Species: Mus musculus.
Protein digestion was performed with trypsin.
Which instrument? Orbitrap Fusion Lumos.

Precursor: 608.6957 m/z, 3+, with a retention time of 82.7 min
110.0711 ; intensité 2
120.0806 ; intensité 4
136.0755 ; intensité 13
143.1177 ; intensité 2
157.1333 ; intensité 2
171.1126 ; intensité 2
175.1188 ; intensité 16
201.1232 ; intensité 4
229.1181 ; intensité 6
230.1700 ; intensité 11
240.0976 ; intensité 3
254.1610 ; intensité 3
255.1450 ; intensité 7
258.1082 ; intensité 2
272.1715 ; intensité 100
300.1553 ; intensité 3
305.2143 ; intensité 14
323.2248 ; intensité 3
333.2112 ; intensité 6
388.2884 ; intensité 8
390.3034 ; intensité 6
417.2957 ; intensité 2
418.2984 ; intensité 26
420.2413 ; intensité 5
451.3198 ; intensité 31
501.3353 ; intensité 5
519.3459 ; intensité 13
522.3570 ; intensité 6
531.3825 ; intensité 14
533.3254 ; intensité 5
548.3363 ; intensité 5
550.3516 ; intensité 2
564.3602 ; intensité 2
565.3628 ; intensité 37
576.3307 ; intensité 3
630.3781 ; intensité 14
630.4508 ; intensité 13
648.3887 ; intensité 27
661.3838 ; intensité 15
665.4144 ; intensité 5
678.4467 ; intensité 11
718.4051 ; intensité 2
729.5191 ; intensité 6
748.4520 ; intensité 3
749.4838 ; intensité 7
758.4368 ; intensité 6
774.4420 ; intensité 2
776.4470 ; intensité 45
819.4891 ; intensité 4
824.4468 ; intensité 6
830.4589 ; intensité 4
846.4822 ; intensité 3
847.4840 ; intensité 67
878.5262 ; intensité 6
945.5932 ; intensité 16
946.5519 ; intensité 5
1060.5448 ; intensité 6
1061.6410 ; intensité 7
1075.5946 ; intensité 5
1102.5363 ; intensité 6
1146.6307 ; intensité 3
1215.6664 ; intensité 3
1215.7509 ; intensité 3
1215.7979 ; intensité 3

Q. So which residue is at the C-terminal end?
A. K = lysine.

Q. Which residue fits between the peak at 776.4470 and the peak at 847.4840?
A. The match is alanine (A): gap 71.0370, residue mass 71.0371.

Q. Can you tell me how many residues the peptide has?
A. Residue count: 11.

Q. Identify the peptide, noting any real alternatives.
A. [TMTpro]-LTEQAVEAINK[TMTpro] (99%)

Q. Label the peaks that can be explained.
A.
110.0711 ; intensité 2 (?)
120.0806 ; intensité 4 (?)
136.0755 ; intensité 13 (?)
143.1177 ; intensité 2 (internal AV-CO)
157.1333 ; intensité 2 (?)
171.1126 ; intensité 2 (internal AV)
175.1188 ; intensité 16 (?)
201.1232 ; intensité 4 (internal VE-CO)
229.1181 ; intensité 6 (internal VE)
230.1700 ; intensité 11 (?)
240.0976 ; intensité 3 (internal EQ-H2O)
254.1610 ; intensité 3 (?)
255.1450 ; intensité 7 (?)
258.1082 ; intensité 2 (internal EQ)
272.1715 ; intensité 100 (?)
300.1553 ; intensité 3 (internal AVE)
305.2143 ; intensité 14 (cleaved tag)
323.2248 ; intensité 3 (?)
333.2112 ; intensité 6 (?)
388.2884 ; intensité 8 (?)
390.3034 ; intensité 6 (a1)
417.2957 ; intensité 2 (?)
418.2984 ; intensité 26 (b1)
420.2413 ; intensité 5 (?)
451.3198 ; intensité 31 (y1)
501.3353 ; intensité 5 (b2-H2O)
519.3459 ; intensité 13 (b2)
522.3570 ; intensité 6 (?)
531.3825 ; intensité 14 (?)
533.3254 ; intensité 5 (?)
548.3363 ; intensité 5 (y2-NH3)
550.3516 ; intensité 2 (?)
564.3602 ; intensité 2 (?)
565.3628 ; intensité 37 (y2)
576.3307 ; intensité 3 (?)
630.3781 ; intensité 14 (b3-H2O)
630.4508 ; intensité 13 (?)
648.3887 ; intensité 27 (b3)
661.3838 ; intensité 15 (?)
665.4144 ; intensité 5 (?)
678.4467 ; intensité 11 (y3)
718.4051 ; intensité 2 (?)
729.5191 ; intensité 6 (?)
748.4520 ; intensité 3 (a4)
749.4838 ; intensité 7 (y4)
758.4368 ; intensité 6 (b4-H2O)
774.4420 ; intensité 2 (?)
776.4470 ; intensité 45 (b4)
819.4891 ; intensité 4 (a5)
824.4468 ; intensité 6 (?)
830.4589 ; intensité 4 (b5-NH3)
846.4822 ; intensité 3 (?)
847.4840 ; intensité 67 (b5)
878.5262 ; intensité 6 (y5)
945.5932 ; intensité 16 (?)
946.5519 ; intensité 5 (b6)
1060.5448 ; intensité 6 (?)
1061.6410 ; intensité 7 (?)
1075.5946 ; intensité 5 (b7)
1102.5363 ; intensité 6 (?)
1146.6307 ; intensité 3 (b8)
1215.6664 ; intensité 3 (?)
1215.7509 ; intensité 3 (?)
1215.7979 ; intensité 3 (?)

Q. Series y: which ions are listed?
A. y1, y2, y3, y4 and y5.

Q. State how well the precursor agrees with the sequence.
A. Theoretical m/z 608.6956; mass error +0.2 ppm.

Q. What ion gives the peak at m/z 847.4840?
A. The annotation at m/z 847.4840 is b5, which stands for the first 5 residues (LTEQA), charge 1+.

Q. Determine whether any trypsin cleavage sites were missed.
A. Zero.